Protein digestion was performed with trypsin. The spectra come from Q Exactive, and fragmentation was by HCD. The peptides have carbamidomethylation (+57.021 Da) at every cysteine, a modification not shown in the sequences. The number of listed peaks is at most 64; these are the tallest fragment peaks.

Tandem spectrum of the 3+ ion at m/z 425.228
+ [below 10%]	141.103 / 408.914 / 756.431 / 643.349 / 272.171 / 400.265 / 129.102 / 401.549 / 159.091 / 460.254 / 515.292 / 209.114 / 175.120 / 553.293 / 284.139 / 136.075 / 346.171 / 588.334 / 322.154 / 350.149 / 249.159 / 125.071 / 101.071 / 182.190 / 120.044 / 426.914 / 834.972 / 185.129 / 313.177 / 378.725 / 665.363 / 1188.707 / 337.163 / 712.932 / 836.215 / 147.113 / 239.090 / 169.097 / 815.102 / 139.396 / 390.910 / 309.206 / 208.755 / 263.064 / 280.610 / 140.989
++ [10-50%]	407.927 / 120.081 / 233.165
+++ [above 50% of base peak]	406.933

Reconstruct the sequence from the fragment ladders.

The precursor at m/z 425.228 with charge 3+ has a neutral mass of 1272.662 Da.

y-ion ladder, read starting at the C-terminus, from H2O plus a proton (19.018):
y1 175.120: +156.102 = R
y2 272.171: +97.051 = P
y3 400.265: +128.094 = K
y4 515.292: +115.027 = D
y5 643.349: +128.057 = Q
y6 756.431: +113.082 = L/I
MH+ minus the last y ion: 517.24 = a gap that this step does not resolve

Putting the steps together: <gap 517.24>LQDKPR. This is not a full sequence. Each L may be isoleucine.

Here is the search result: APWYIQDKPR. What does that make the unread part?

517.24: APWY, 517.233 by calculation
Total: 1272.662 Da calculated, 1272.662 Da from the precursor.

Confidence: 0.99
Labelled peaks:
- immonium Q, 101.071
- immonium Y, 136.075
- a2, 141.103
- immonium W, 159.091
- b2, 169.097
- y1, 175.120
- y2, 272.171
- y5-18^2, 313.177
- b3-18, 337.163
- y6^2, 378.725
- y3, 400.265
- y9^3, 401.549
- y7^2, 460.254
- y4, 515.292
- y8^2, 553.293
- y5, 643.349
- y6, 756.431